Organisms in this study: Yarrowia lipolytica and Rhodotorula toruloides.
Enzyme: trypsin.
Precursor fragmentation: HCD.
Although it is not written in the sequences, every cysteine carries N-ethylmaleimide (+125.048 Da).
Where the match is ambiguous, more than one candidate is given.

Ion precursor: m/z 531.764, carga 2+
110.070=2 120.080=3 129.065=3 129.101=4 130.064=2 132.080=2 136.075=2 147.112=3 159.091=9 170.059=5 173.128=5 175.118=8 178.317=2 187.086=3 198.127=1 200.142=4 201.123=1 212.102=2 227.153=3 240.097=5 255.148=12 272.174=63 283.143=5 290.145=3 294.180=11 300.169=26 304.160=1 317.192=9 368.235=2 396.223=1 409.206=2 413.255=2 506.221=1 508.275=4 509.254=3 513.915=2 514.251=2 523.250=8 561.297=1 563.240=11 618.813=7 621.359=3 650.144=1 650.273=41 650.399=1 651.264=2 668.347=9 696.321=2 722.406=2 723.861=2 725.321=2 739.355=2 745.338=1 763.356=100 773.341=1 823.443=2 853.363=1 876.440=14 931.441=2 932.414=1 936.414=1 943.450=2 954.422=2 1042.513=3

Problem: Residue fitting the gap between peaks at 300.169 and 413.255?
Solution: Difference 113.086, in line with leucine or isoleucine (L/I) (residue mass 113.084).

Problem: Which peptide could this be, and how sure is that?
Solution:
1. WIISGSEDR | firm

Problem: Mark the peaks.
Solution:
159.091 → immonium W
173.128 → int(IS-CO)
175.118 → y1
201.123 → int(IS)
272.174 → a2
290.145 → y2
300.169 → b2
413.255 → b3
506.221 → y4
523.250 → p-NH3^2
563.240 → y5
650.273 → y6
763.356 → y7
876.440 → y8

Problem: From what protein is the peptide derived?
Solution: BY PROTMAP: gi|472581845|gb|EMS19560.1| WD repeat protein 44 [Rhodosporidium toruloides NP11] gi|647402584|emb|CDR48817.1| RHTO0S20e02036g1_1 [Rhodosporidium toruloides] (FGENESH: predicted gene_15.86, A0A0K3CMQ7, Rhodotorula toruloides), residues 950 to 958 (not unique: other genes encoding it, 3).

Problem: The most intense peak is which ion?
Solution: The peak at m/z 763.356 belongs to y7, i.e. the last 7 residues (ISGSEDR), charge 1+.

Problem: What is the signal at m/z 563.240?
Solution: The ion observed at m/z 563.240 is y5. It represents the last 5 residues (GSEDR), charge 1+.